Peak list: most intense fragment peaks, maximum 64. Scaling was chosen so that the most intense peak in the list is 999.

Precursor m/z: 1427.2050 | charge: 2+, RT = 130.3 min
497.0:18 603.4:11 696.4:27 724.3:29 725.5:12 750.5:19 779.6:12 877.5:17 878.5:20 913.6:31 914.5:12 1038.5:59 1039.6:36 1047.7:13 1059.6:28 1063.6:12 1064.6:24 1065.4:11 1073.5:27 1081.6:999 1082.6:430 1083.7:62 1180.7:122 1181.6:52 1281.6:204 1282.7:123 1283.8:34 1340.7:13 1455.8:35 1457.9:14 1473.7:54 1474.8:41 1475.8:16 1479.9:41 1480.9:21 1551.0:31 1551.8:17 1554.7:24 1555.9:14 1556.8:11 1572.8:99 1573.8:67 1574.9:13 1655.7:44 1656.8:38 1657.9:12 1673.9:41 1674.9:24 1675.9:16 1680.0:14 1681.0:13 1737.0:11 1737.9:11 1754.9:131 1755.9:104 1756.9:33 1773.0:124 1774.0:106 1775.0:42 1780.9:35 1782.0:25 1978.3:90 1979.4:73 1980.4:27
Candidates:
#1 VAEDYLGEPVTEAVVTVPAYFNDAQR (prob. 90%)
Mods: none
Formula: C128H193N31O43
Monoisotopic mass: 2852.3869 Da
Matched intensity: 78%
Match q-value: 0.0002
Taxon: Bdellovibrio bacteriovorus
Peak assignments:
1081.6  y9
1082.6  y9 iso1
1281.6  y11
1754.9  b17-H2O
1773.0  b17
1282.7  y11 iso1
1180.7  y10
1774.0  b17 iso1
1755.9  b17-H2O iso1
1572.8  b15
1573.8  b15 iso1
1473.7  b14
1181.6  y10 iso1
1479.9  y13
1673.9  b16
1474.8  b14 iso1
1455.8  b14-H2O
1780.9  y16
913.6  y7
1551.0  y14
1073.5  b10
1782.0  y16 iso1
1064.6  y9-NH3
1554.7  b15-H2O
1674.9  b16 iso1
1480.9  y13 iso1
750.5  y6
1551.8  y14 iso1
1555.9  b15-H2O iso1
914.5  y7 iso1
1065.4  y9-NH3 iso1
603.4  y5

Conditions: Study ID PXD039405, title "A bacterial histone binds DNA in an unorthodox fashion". Conditions of this sample: organism: Bdellovibrio bacteriovorus; material: cells; extract: sucrose gradient top fraction (soluble cytosolic proteins); method: LTQ Orbitrap Velos, CID, 120 min stepped gradient. The sample was digested using trypsin. Fragmentation | CID. Fragments were measured at unit resolution, so match them within 0.5 m/z.